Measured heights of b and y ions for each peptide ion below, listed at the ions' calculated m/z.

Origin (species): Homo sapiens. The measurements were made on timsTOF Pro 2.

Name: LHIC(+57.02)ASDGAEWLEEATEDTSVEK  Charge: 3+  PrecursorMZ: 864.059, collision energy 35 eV
(364.234) 91 = b3; (490.233) 62 = y9^2+; (678.330) 53 = y6; (682.334) 6 = b6; (741.838) 47 = b13^2+; (797.361) 92 = b7; (807.373) 91 = y7; (841.878) 55 = b15^2+;
(908.421) 100 = y8; (979.458) 13 = y9; (1033.955) 17 = y19^2+; (1054.462) 20 = b10; (1240.542) 40 = b11

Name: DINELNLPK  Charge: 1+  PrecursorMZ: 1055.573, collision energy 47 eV
(357.250) 63 = y3; (471.293) 100 = y4; (472.204) 60 = b4; (585.288) 44 = b5; (812.415) 87 = b7; (940.546) 80 = y8

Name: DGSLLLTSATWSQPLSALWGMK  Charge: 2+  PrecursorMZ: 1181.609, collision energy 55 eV
(486.256) 27 = b5; (599.340) 39 = b6; (700.388) 100 = b7; (792.407) 39 = y7; (1002.544) 36 = y9; (1504.762) 37 = y13

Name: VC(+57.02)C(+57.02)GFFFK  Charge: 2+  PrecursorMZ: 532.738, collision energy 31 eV
(294.181) 20 = y2; (420.137) 41 = b3; (441.250) 45 = y3; (477.158) 64 = b4; (588.318) 41 = y4; (645.340) 38 = y5; (805.370) 100 = y6; (965.401) 16 = y7

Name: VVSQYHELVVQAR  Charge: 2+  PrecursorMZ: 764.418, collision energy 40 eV
(199.144) 19 = b2; (246.156) 19 = y2; (286.176) 13 = b3; (374.215) 17 = y3; (414.235) 23 = b4; (473.283) 39 = y4; (572.352) 42 = y5; (577.298) 19 = b5;
(685.436) 76 = y6; (714.357) 12 = b6; (814.478) 100 = y7; (843.400) 19 = b7; (951.537) 80 = y8; (956.484) 18 = b8; (1055.552) 9 = b9; (1114.600) 20 = y9;
(1154.620) 7 = b10; (1242.659) 13 = y10; (1282.679) 5 = b11; (1329.691) 16 = y11; (1353.716) 9 = b12

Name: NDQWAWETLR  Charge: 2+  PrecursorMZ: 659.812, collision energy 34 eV
(358.136) 38 = b3; (389.251) 47 = y3; (518.293) 48 = y4; (544.215) 50 = b4; (704.373) 43 = y5; (775.410) 100 = y6; (961.489) 49 = y7; (1089.548) 59 = y8;
(1204.575) 35 = y9

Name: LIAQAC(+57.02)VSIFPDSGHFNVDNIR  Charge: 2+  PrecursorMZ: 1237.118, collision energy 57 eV
(402.246) 56 = y3; (497.308) 94 = b5; (616.341) 100 = y5; (657.339) 7 = b6; (730.384) 34 = y6; (756.407) 52 = b7; (843.439) 57 = b8; (877.453) 69 = y7;
(956.523) 81 = b9; (1103.592) 25 = b10; (1158.565) 59 = y10; (1370.645) 71 = y12; (1596.784) 37 = b15

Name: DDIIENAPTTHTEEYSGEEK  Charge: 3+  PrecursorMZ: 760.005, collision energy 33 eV
(276.155) 26 = y2; (344.145) 38 = b3; (457.229) 20 = b4; (462.219) 18 = y4; (549.251) 21 = y5; (586.272) 33 = b5; (604.757) 35 = y10^2+; (655.281) 38 = y11^2+;
(700.315) 16 = b6; (712.315) 54 = y6; (754.331) 37 = y13^2+; (771.352) 42 = b7; (789.850) 27 = y14^2+; (841.357) 21 = y7; (846.871) 31 = y15^2+; (911.392) 100 = y16^2+;
(967.934) 58 = y17^2+; (969.452) 29 = b9; (970.400) 35 = y8; (1024.476) 25 = y18^2+; (1071.448) 24 = y9; (1208.507) 9 = y10

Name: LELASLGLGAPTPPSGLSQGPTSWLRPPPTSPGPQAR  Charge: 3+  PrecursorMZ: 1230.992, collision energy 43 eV
(514.287) 75 = b5; (627.371) 72 = b6; (684.393) 41 = b7; (712.374) 35 = y7; (797.477) 57 = b8; (854.498) 78 = b9; (925.535) 45 = b10; (951.503) 78 = y18^2+;
(1059.048) 93 = y20^2+; (1187.617) 62 = y23^2+; (1284.670) 89 = y25^2+; (1383.720) 69 = y27^2+; (1419.238) 64 = y28^2+; (1447.749) 54 = y29^2+; (1504.291) 15 = y30^2+; (1532.802) 100 = y31^2+;
(1533.817) 67 = b31^2+; (1574.879) 40 = b17; (1661.911) 49 = b18